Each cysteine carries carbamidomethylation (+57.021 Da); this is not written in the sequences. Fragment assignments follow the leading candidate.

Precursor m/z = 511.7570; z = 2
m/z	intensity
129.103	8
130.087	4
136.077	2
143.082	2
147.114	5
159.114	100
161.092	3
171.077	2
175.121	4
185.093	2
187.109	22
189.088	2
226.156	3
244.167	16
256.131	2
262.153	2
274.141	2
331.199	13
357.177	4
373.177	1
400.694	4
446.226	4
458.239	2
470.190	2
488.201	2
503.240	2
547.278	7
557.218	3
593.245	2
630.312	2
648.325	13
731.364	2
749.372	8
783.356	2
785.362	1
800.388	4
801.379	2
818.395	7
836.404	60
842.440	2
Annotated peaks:
129.103,y1-H2O
130.087,y1-NH3
147.114,y1
159.114,a2
161.092,internal-ST-CO
171.077,internal-ST-H2O
185.093,internal-SP
187.109,b2
189.088,internal-ST
226.156,y2-H2O
244.167,y2
256.131,b3-H2O
274.141,b3
331.199,y3
357.177,b4-H2O
446.226,y4
503.240,parent-NH3^2
547.278,y5
630.312,y6-H2O
648.325,y6
731.364,y7-H2O
749.372,y7
818.395,y8-H2O
836.404,y8
Proposed peptide: SVSTTTDSPK (confidence 0.99)
Chemical formula: C41H71N11O19
Explained intensity: 89%
Backbone bonds with an ion: 8 of 9
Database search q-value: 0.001
Precursor neutral mass: 1021.499 Da
Residues the ladder does not order: S1-V2

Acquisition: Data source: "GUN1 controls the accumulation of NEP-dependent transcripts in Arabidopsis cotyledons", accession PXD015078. Biological source: Arabidopsis thaliana. Sample conditions: strain: Col-0; genotype: wild type; material: seedlings (cotyledons); treatment: lincomycin; time: 6 days after sowing; extract: soluble protein fraction. Proteolysis: trypsin. Spectra from Q Exactive.